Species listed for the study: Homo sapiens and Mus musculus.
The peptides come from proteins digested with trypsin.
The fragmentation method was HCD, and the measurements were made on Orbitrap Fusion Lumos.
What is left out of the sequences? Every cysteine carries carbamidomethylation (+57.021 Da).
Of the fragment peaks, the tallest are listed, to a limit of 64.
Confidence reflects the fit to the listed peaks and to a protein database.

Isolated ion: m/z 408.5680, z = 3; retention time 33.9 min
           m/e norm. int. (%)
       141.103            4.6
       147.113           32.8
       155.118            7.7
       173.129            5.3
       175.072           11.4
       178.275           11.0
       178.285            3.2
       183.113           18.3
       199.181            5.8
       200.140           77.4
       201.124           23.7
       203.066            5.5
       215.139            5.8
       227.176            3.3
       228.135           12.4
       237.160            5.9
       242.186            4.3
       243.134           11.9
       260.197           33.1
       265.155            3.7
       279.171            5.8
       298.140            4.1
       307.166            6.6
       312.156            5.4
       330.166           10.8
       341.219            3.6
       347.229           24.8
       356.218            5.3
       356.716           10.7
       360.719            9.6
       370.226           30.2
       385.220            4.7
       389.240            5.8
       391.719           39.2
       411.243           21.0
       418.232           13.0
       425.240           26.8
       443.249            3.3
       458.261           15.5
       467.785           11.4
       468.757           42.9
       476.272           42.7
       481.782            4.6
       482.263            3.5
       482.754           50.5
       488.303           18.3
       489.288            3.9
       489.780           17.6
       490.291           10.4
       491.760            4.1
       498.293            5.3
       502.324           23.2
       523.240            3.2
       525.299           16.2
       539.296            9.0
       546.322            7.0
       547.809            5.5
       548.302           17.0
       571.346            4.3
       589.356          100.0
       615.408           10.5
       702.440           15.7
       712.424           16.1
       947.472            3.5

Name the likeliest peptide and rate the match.
DIRFFREIK (98%)

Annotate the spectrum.
147.113 (y1); 260.197 (y2); 389.240 (y3); 498.293 (y7 2+); 370.226 (y8 3+); 385.220 (b3); 418.232 (b6 2+); 482.754 (b7 2+); 539.296 (b8 2+); 242.186 (y2-H2O); 489.288 (y7-H2O 2+); 489.780 (y7-NH3 2+); 546.322 (y8-NH3 2+); 947.472 (b7-NH3); 201.124 (a2)